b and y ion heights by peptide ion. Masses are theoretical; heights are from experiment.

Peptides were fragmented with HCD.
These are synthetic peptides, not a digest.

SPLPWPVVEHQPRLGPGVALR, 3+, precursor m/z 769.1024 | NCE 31
175.119 5 y1
185.092 19 b2
288.203 1 y2
298.176 9 b3
395.229 4 b4
518.325 1 y10²⁺
581.308 3 b5
650.883 6 y12²⁺
715.405 4 y13²⁺
764.939 7 y14²⁺
814.473 5 y15²⁺
863.000 100 y16²⁺
956.039 13 y17²⁺
1004.566 60 y18²⁺
1061.108 5 y19²⁺

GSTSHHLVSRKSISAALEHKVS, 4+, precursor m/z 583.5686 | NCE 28
106.050 39 y1
145.061 17 b2
205.118 20 y2
235.640 23 y4²⁺
300.161 16 y5²⁺
333.213 28 y3
356.703 44 y6²⁺
392.222 25 y7²⁺
410.209 9 b8²⁺
427.740 13 y8²⁺
470.199 17 b5
470.272 67 y4
493.267 8 b14³⁺
504.955 7 y14³⁺
516.946 42 b15³⁺
531.776 6 b10²⁺
540.625 82 b16³⁺
571.314 7 y11²⁺
575.672 18 y16³⁺
578.320 79 b17³⁺
595.823 7 b11²⁺
599.315 86 y5
607.258 10 b6
621.358 64 y17³⁺
639.339 10 b12²⁺
667.045 52 y18³⁺
695.881 13 b13²⁺
696.055 43 y19³⁺
709.719 76 b20³⁺
712.399 38 y6
720.342 7 b7
729.738 39 y20³⁺
739.397 13 b14²⁺
742.742 58 b21³⁺
774.916 36 b15²⁺
783.436 16 y7
810.434 100 b16²⁺
866.976 28 b17²⁺
931.498 20 b18²⁺

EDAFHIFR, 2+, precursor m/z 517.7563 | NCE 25
175.119 20 y1
245.077 28 b2
286.669 52 y4²⁺
316.114 36 b3
322.187 50 y2
360.203 31 y5²⁺
395.722 91 y6²⁺
435.271 67 y3
453.235 40 y7²⁺
463.182 5 b4
572.330 100 y4
600.241 17 b5
713.325 10 b6
719.399 31 y5
790.436 20 y6
860.394 4 b7
905.463 5 y7

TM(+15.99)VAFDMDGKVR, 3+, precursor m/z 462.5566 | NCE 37
175.119 61 y1
230.156 21 y4²⁺
249.090 50 b2
274.187 28 y2
287.669 3 y5²⁺
348.159 20 b3
353.189 16 y6²⁺
402.282 6 y3
410.703 11 y7²⁺
419.196 10 b4
459.304 100 y4
484.237 15 y8²⁺
519.755 4 y9²⁺
574.331 75 y5
705.371 56 y6
820.398 74 y7
967.467 30 y8
1038.504 24 y9

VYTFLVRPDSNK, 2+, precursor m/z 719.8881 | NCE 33
147.113 17 y1
261.156 10 y2
263.139 62 b2
348.188 25 y3
364.187 32 b3
463.215 1 y4
464.764 4 y8²⁺
511.255 4 b4
538.298 16 y9²⁺
560.267 21 y5
588.822 52 y10²⁺
624.339 5 b5
670.354 33 y11²⁺
716.369 29 y6
723.408 1 b6
815.437 52 y7
879.509 14 b7
928.521 53 y8
976.561 1 b8
1075.589 59 y9
1091.588 21 b9
1176.637 100 y10
1178.620 3 b10
1292.663 9 b11
1339.700 13 y11

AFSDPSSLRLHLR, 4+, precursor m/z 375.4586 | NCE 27
175.119 6 y1
213.135 1 y3²⁺
219.113 5 b2
288.203 1 y2
298.859 1 y7³⁺
306.145 1 b3
347.727 1 y5²⁺
360.221 38 y9³⁺
398.563 1 y10³⁺
404.269 3 y6²⁺
421.172 1 b4
425.262 1 y3
447.785 18 y7²⁺
491.301 34 y8²⁺
518.225 1 b5
538.346 1 y4
539.828 100 y9²⁺
597.341 6 y10²⁺
640.857 8 y11²⁺

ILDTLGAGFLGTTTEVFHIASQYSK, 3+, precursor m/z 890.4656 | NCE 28
147.113 4 y1
227.175 18 b2
234.145 4 y2
342.202 15 b3
443.250 25 b4
525.267 2 y4
556.334 10 b5
612.299 6 y5
613.356 3 b6
683.336 12 y6
684.393 6 b7
705.357 3 y12²⁺
755.880 4 y13²⁺
796.420 7 y7
806.404 6 y14²⁺
834.915 25 y15²⁺
891.457 30 y16²⁺
933.479 7 y8
964.991 12 y17²⁺
993.502 51 y18²⁺
1029.021 24 y19²⁺
1057.531 100 y20²⁺
1080.547 8 y9
1114.073 22 y21²⁺
1164.597 10 y22²⁺
1179.616 6 y10
1222.111 23 y23²⁺
1308.658 4 y11
1510.754 3 y13
1668.823 6 y15

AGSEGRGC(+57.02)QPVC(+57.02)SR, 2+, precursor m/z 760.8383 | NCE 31
175.119 31 y1
262.151 13 y2
422.182 18 y3
558.263 18 b6
588.772 100 y10²⁺
618.303 47 y5
696.809 11 y12²⁺
746.361 20 y6
775.315 9 b8
903.374 42 b9
906.392 11 y7
963.414 55 y8
1099.495 28 b11
1346.558 11 b13